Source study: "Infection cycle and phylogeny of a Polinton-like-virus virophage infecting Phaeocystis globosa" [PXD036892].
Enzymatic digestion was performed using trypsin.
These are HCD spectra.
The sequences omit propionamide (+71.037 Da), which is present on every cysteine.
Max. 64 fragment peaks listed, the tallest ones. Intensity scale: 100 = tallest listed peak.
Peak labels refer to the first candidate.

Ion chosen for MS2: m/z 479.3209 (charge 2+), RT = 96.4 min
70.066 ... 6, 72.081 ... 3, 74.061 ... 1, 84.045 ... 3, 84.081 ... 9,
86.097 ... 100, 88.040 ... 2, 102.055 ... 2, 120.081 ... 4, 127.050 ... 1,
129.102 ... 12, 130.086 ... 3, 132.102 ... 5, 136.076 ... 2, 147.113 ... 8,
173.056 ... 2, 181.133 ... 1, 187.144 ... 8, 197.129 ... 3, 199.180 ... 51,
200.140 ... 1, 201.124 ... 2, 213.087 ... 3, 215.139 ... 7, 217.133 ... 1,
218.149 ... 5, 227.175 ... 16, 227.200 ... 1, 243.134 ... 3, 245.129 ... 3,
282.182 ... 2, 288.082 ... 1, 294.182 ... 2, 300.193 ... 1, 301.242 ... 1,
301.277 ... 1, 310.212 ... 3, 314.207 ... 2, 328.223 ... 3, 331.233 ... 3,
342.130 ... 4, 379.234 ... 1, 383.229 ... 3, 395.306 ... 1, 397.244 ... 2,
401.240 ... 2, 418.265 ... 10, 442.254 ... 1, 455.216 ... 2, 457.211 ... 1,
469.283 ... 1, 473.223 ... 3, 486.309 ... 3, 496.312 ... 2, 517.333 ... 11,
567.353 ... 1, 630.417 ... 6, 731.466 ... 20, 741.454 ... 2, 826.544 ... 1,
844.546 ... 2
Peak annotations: 72.081: imm(V), 74.061: imm(T), 84.081: imm(K-NH3), 86.097: imm(L/I), 129.102: y1-H2O, 130.086: y1-NH3, 147.113: y1, 187.144: int. LT-CO, 197.129: int. LT-H2O, 199.180: a2, 200.140: y2-H2O, 201.124: y2-NH3, 215.139: int. LT, 218.149: y2, 227.175: b2, 282.182: int. LVS-H2O, 300.193: int. LVS, 310.212: b3-H2O, 314.207: y3-NH3, 328.223: b3, 331.233: y3, 401.240: y4-NH3, 418.265: y4, 517.333: y5, 630.417: y6, 731.466: y7, 826.544: y8-H2O, 844.546: y8
ID: LLTLVSLAK, probability 99%
PTMs: none
Theoretical neutral mass: 956.6270 Da
Mass error: +0.2 ppm
Intensity explained: 80%
Cleavages seen: 8 of 8
Observed mass: 956.627 Da
Order taken from the database: none